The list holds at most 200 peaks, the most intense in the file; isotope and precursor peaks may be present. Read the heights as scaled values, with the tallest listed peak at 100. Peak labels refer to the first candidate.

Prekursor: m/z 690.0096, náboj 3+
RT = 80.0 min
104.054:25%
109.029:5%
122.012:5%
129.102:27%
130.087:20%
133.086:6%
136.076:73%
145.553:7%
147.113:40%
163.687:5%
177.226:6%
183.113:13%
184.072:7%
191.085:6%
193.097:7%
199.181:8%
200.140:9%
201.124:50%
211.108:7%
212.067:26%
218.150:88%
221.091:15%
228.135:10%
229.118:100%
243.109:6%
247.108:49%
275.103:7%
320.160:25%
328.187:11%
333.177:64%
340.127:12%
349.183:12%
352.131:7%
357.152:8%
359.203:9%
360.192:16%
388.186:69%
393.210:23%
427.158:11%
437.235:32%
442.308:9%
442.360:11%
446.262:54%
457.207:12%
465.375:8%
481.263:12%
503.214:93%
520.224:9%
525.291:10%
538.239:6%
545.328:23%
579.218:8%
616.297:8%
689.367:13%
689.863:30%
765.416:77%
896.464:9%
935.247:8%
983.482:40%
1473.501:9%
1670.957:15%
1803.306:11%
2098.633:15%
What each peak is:
147.113,y1 +K
218.150,y2 +A
333.177,y3 +D
446.262,y4 +I
545.328,y5 +V
765.416,y7 +GY
896.464,y8 +M
983.482,y9 +S
275.103,b2 +(pyro)-QY
388.186,b3 +I
503.214,b4 +D
616.297,b5 +L
129.102,y1-H2O
130.087,y1-NH3
200.140,y2-H2O
201.124,y2-NH3
247.108,a2
360.192,a3
193.097,int GY-CO
221.091,int GY
228.135,int IN
229.118,int ID
243.109,int NQ
320.160,int GYV
328.187,int VID
352.131,int MGY
357.152,int NNQ
104.054,imm M
136.076,imm Y
Hits:
- (pyro)-QYIDLINNQSMGYVIDAK (prob. 0.99)
Calculated mass: 2066.9983 Da; Bonds covered: 12 of 17; Order not fixed by the main ion series: Q1-Y2, I6-Q9, G12-Y13

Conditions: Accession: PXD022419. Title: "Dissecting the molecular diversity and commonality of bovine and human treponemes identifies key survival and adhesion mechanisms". Recorded for this sample: material: cell pellet. Proteolysis: trypsin. The peptides were measured on Q Exactive.